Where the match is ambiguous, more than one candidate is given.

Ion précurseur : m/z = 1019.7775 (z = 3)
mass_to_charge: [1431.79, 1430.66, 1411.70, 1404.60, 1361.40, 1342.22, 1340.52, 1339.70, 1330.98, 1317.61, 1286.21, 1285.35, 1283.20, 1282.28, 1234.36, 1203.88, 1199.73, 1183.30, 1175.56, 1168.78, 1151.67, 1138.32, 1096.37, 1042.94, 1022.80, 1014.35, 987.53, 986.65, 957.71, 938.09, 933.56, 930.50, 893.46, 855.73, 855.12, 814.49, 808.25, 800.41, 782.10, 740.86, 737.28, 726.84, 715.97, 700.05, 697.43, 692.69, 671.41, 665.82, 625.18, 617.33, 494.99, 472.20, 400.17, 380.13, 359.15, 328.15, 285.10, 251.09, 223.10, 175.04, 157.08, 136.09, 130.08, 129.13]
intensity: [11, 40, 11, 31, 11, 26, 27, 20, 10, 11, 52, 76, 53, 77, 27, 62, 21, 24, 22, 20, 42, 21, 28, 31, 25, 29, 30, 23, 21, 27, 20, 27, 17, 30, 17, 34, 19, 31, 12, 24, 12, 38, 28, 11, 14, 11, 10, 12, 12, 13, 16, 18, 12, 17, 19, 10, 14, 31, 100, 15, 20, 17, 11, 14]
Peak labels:
1175.56 y10
1430.66 y13 +PAS
715.97 y13(2+)
1042.94 y18(2+)
1282.28 y22(2+)
1339.70 y23(2+) +D
893.46 y23(3+)
1404.60 y24(2+) +E
251.09 b2 +SY
380.13 b3 +E
494.99 b4 +D
740.86 b12(2+)
814.49 b13(2+) +F
129.13 y1-18
737.28 b6-18
223.10 a2
136.09 immonium Y
1431.79 y13 isotope
Putative peptide: SYEDPYCDDRVHFPASTDYSTQYGLK, probability 90%
Explained intensity: 33%
Bonds covered: 7 of 25
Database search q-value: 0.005
Protein: Plakophilin-4 (Pkp4, Q68FH0)
Position in protein: 1136-1161
Taxon: Mus musculus
Order not fixed by the main ion series: S1-Y2, P5-D8, D9-H12, P14-S16, T17-K26

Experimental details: Species: Mus musculus. Peptides were produced with trypsin as the protease. Note that the data were acquired on Orbitrap Fusion with HCD fragmentation. Fragment masses are of low resolution, good to about 0.5 m/z.